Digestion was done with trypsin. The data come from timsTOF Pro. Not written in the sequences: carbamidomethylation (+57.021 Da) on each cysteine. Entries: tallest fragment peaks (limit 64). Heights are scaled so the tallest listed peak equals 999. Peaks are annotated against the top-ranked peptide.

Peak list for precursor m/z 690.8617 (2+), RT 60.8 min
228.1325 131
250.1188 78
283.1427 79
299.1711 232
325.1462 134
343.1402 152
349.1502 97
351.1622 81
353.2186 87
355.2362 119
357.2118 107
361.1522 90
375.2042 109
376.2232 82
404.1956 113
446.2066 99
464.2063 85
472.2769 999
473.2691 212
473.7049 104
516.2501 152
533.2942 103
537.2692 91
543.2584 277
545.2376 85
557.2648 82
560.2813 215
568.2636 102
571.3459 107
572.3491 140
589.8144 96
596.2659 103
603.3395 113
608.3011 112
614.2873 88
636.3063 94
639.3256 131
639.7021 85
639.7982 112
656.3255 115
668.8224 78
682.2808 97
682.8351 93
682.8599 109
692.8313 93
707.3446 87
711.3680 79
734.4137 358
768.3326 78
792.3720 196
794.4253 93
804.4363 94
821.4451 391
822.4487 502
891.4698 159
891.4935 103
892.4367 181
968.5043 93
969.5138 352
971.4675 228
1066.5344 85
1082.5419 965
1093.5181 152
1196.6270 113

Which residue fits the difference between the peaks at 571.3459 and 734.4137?
Observed 163.0678, residue mass 163.0633, matched to tyrosine (Y).

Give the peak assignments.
{"472.2769": "y4", "571.3459": "y5 +V", "734.4137": "y6 +Y", "821.4451": "y7 +S", "968.5043": "y8 +F", "1082.5419": "y9 +N", "299.1711": "b3 +ANI", "560.2813": "b5 +NF", "357.2118": "y3-H2O", "589.8144": "y10-NH3++", "543.2584": "b5-NH3", "792.3720": "b7-H2O", "892.4367": "b8-NH3", "228.1325": "int. NI", "349.1502": "int. NFS", "375.2042": "int. INF"}

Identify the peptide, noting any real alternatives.
1. ANINFSYVPVEK, 99%

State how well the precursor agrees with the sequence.
The calculated value is m/z 690.8615, and the resulting error is +0.2 ppm.